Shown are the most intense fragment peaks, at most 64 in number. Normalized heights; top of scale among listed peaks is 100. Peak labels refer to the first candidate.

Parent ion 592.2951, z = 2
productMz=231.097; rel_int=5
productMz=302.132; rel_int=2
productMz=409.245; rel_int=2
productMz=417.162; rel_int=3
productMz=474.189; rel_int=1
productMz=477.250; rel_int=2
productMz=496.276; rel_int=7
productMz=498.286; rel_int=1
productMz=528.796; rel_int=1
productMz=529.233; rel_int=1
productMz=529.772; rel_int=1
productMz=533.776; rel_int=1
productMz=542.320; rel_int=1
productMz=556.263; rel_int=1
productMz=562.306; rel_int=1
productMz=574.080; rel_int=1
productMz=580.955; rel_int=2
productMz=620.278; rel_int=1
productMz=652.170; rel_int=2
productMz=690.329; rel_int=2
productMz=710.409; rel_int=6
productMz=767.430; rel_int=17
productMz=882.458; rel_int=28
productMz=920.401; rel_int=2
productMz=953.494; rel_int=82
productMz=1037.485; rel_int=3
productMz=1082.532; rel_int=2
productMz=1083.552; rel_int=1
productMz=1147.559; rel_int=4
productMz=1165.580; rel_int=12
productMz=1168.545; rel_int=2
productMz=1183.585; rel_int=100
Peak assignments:
y3 +YVK	409.245
y4 +S	496.276
y5 +K[hydroxyisobutyryl]	710.409
y6 +G	767.430
y7 +D	882.458
y8 +A	953.494
y8++	477.250
y9 +E	1082.532
b2 +TE	231.097
b3 +A	302.132
b4 +D	417.162
b9	1037.485
b8-H2O	920.401
parent	1183.585
Peptide candidates: {"TEADGK[hydroxyisobutyryl]SYVK": "90%"}
Modified residues: hydroxyisobutyrylation on K6
Molecular formula: C51H82N12O20
Theoretical neutral mass: 1182.5768 Da
Mass error: -1.0 ppm
Bond coverage: 8 of 9
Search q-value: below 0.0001
Source protein: Endonuclease G, mitochondrial (Endog, O08600)
Measured neutral mass: 1182.576 Da
Residues whose order the peaks leave open: Y8-V9

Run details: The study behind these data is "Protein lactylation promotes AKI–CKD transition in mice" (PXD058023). The analysed material came from Mus musculus. The sample: material: kidney. Protein digestion was performed with trypsin. MS instrument: timsTOF Pro. These are deconvoluted peaks, so an ion of higher charge, the precursor included, can appear at its 1+ m/z.